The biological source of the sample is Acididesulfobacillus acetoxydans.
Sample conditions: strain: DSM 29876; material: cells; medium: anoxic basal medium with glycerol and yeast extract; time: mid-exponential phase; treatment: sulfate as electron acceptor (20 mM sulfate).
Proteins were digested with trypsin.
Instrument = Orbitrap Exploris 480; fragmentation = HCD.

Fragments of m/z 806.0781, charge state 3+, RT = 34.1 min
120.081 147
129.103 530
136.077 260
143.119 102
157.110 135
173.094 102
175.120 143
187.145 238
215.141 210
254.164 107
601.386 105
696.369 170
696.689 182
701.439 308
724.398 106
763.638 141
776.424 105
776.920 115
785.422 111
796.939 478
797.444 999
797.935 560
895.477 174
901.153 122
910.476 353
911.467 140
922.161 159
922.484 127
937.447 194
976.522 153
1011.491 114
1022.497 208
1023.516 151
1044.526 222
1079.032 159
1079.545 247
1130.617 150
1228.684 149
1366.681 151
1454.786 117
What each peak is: {"175.12": "y1", "937.45": "y17^2+", "1022.50": "y19^2+", "1079.03": "y20^2+", "976.52": "b10", "157.11": "y1-H2O", "120.08": "immonium F"}
Call: MKIAVSSTGTTLESTMDQRFGR (uncertain)
Observed mass: 2415.212 Da